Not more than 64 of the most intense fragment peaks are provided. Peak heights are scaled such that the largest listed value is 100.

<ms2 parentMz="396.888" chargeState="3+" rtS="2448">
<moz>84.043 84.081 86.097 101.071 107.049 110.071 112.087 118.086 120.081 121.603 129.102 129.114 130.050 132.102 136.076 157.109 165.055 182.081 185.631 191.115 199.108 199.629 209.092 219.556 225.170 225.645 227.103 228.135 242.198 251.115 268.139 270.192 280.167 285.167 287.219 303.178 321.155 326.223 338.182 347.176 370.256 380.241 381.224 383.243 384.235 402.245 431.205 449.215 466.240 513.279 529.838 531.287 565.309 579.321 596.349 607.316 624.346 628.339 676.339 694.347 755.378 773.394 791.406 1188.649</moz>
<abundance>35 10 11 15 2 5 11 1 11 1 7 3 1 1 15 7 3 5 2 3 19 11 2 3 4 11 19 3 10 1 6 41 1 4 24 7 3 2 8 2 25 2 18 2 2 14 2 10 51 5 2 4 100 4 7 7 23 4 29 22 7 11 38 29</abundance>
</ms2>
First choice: RLQPEVQRY 99%
Matched intensity: 80%
Bond coverage: 7 of 8
Protein match: TBC1 domain family member 24 (TBC1D24, Q9ULP9)
Location: 434-442
Peak identities:
84.043	E-H2O immonium
86.097	L/I immonium
101.071	Q immonium
112.087	R-NH3 immonium
129.114	a1
136.076	Y immonium
182.081	y1
191.115	b3-NH3++
199.108	int(PE-CO)
199.629	b3++
209.092	int(PE-H2O)
227.103	int(PE)
228.135	int(VQ)
242.198	a2
270.192	b2
285.167	int(QR)
321.155	y2-NH3
338.182	y2
370.256	a3
380.241	b3-H2O
381.224	b3-NH3
384.235	int(VQR)
449.215	y3-NH3
466.240	y3
513.279	int(EVQR)
565.309	y4
596.349	a5
607.316	b5-NH3
624.346	b5
676.339	y5-H2O
694.347	y5
773.394	y6-H2O
791.406	y6
1188.649	parent

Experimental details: Taxonomy: Homo sapiens. The sample: extract: MHC class I immunoprecipitated peptides. The workflow contained no protease digestion step. The peptides were measured on orbitrap.